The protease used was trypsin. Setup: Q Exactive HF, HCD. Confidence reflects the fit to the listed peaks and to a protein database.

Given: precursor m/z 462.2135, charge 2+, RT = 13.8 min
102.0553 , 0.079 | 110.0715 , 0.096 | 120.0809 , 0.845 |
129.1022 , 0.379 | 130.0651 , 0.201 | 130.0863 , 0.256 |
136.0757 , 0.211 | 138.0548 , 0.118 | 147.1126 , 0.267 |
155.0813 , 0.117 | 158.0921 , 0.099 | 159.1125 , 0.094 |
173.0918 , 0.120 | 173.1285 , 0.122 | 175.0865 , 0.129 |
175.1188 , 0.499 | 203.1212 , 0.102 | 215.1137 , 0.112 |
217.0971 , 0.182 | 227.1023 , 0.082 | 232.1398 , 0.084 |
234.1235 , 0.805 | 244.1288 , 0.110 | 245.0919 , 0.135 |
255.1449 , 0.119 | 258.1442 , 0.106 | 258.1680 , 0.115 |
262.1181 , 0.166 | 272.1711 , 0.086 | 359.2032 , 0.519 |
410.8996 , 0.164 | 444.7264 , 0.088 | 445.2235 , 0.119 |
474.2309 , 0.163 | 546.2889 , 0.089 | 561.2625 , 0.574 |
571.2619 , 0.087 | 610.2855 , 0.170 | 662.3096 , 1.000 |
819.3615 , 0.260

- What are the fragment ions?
  y(1) +R at 175.1188, y(2) +P at 272.1711, y(3) +S at 359.2032, y(4) +D at 474.2309, y(5) +S at 561.2625, y(6) +T at 662.3096, b(2) +NF at 262.1181, y(1)-NH3 at 158.0921, y(2)-NH3 at 255.1449, b(2)-NH3 at 245.0919, a(2) at 234.1235, Imm-F at 120.0809

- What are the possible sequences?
  NFTSDSPR (99%)

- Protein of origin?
  DNA topoisomerase (At4g31210, F4JRX3, Arabidopsis thaliana), residues 806 to 813; number of other genes with the same peptide: 4.

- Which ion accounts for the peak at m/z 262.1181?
  The signal at m/z 262.1181 corresponds to b(2), namely the first 2 residues (NF), charge 1+.

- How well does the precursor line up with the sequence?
  The mass error is -2.2 ppm, as the calculated m/z is 462.2145.